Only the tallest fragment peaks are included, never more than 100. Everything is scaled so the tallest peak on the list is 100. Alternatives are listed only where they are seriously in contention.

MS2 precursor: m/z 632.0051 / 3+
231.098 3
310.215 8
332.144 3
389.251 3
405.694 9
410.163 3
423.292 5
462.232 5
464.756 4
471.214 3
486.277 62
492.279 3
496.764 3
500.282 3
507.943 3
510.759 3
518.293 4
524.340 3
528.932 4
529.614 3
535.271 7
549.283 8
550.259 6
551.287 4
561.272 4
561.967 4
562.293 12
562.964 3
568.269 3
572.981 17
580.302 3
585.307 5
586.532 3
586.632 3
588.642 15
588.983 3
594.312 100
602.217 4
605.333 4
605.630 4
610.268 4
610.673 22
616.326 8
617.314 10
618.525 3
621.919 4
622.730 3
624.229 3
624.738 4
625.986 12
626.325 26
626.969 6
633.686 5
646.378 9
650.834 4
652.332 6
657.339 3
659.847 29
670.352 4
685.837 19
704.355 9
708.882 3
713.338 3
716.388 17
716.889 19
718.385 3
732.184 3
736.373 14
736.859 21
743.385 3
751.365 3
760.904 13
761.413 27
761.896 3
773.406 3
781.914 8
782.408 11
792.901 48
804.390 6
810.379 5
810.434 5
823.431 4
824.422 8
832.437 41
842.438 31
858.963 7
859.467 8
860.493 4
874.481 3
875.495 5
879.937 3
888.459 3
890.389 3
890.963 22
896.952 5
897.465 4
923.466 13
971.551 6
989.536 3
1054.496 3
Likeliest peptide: LPVLTHM(ox)DPLDKETLR
Certainty: very high, 99%
Calculated monoisotopic mass: 1893.0030 Da
Share of listed intensity explained: 52%
Bond coverage: 12 of 15
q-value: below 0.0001
Residues the ladder does not order: M7-D8, T14-R16
Peak annotations:
  389.251 y3
  518.293 y4
  646.378 y5
  761.413 y6
  971.551 y8
  486.277 y8++
  617.314 y10++
  685.837 y11++
  736.373 y12++
  792.901 y13++
  842.438 y14++
  890.963 y15++
  594.312 y15+++
  310.215 b3
  423.292 b4
  524.340 b5
  923.466 b8
  462.232 b8++
  510.759 b9++
  500.282 y4-H2O
  535.271 y9-NH3++
  585.307 y10-CH4SO++
  760.904 y13-CH4SO++
  810.434 y14-CH4SO++
  858.963 y15-CH4SO++
  859.467 b8-CH4SO
  610.673 p-CH4SO+++
  626.325 p-NH3+++

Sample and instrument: Sample source (organism): Flavobacterium sp. F52. Sample conditions: strain: DSM2064 (UW101); material: whole cells; medium: minimal A medium with xyloglucan. Protein digestion was performed with trypsin. Spectra were acquired on Orbitrap Fusion.